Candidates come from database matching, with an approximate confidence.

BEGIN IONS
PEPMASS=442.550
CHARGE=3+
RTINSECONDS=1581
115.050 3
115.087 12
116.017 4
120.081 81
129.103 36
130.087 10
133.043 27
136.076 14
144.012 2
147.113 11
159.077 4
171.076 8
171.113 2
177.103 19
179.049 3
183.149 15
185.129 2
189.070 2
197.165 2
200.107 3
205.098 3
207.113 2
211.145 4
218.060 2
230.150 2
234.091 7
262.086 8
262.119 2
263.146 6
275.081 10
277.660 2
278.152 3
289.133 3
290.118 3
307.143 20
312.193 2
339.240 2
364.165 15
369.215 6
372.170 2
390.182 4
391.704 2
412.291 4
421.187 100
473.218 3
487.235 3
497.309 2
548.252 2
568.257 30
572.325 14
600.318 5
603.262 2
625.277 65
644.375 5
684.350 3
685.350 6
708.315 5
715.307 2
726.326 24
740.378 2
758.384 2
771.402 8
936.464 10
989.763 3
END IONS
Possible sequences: {"C[+57.0215]TKPITGFGGC[+57.0215]K": 0.99}
Mods: carbamidomethylation on C1 and carbamidomethylation on C11
Formula: C56H92N16O17S2
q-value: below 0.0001
Measured neutral mass: 1324.628 Da
Order not shown by the fragments: C1-T2
Peak annotations: 147.113 [y1 +K]; 307.143 [y2 +C[+57.0215]]; 364.165 [y3 +G]; 421.187 [y4 +G]; 568.257 [y5 +F]; 625.277 [y6 +G]; 726.326 [y7 +T]; 936.464 [y9 +PI]; 262.086 [b2 +C[+57.0215]T]; 390.182 [b3 +K]; 487.235 [b4 +P]; 600.318 [b5 +I]; 758.384 [b7 +TG]; 129.103 [y1-H2O]; 130.087 [y1-NH3]; 289.133 [y2-H2O]; 290.118 [y2-NH3]; 708.315 [y7-H2O]; 372.170 [b3-H2O]; 740.378 [b7-H2O]; 133.043 [a1]; 234.091 [a2]; 572.325 [a5]; 115.050 [internal-GG]; 159.077 [internal-TG]; 177.103 [internal-GF-CO]; 183.149 [internal-PI-CO]; 205.098 [internal-GF]; 211.145 [internal-PI]; 218.060 [internal-GC[+57.0215]]; 230.150 [internal-TK]; 262.119 [internal-GFG]; 275.081 [internal-GGC[+57.0215]]; 312.193 [internal-PIT]; 339.240 [internal-KPI]; 369.215 [internal-PITG]; 120.081 [imm. F]

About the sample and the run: organism=Schistosoma mansoni. Sample conditions: material: esophageal fragment; time: adult, 45 days after mouse infection. Protease for the digest: trypsin.